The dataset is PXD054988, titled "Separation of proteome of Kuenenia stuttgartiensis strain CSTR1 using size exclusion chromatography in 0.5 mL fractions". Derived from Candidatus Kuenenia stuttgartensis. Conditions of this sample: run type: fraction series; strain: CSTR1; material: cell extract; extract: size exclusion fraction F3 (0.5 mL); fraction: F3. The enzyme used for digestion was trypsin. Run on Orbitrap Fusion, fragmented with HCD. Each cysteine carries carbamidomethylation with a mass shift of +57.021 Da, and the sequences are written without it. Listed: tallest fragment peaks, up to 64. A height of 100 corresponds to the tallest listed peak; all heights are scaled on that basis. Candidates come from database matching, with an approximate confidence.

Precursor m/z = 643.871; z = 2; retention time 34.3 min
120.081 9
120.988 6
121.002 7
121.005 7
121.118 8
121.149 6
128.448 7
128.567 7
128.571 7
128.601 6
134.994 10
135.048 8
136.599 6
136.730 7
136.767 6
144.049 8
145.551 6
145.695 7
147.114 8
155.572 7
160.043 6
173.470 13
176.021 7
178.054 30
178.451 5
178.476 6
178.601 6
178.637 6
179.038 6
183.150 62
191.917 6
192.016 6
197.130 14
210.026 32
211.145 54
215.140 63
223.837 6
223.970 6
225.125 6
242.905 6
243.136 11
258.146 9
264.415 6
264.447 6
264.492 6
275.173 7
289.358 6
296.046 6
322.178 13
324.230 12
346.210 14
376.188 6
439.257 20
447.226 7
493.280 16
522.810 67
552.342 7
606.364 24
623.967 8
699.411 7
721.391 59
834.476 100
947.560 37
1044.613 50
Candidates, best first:
1) ELPLIDLFAQK - 99%
Modified residues: none
Calculated mass: 1285.7282 Da
Backbone bonds with an ion: 9 of 10
Taxon: Kuenenia stuttgartiensis
Measured neutral mass: 1285.727 Da
Order not fixed by the main ion series: E1-L2
Peaks accounted for: y7 at 834.476; y9 2+ at 522.810; a2 at 215.140; LP-CO internal at 183.150; y6 at 721.391; LP internal at 211.145; y9 at 1044.613; y8 at 947.560; y5 at 606.364; PLID internal at 439.257; y4 at 493.280; y3 at 346.210; b3-H2O at 322.178; LPL internal at 324.230; b2 at 243.136; imm(F) at 120.081; y2-NH3 at 258.146; y1 at 147.114; y2 at 275.173; PLIDLF internal at 699.411; DLFA internal at 447.226; PLIDL internal at 552.342; DLF internal at 376.188; b2-H2O at 225.125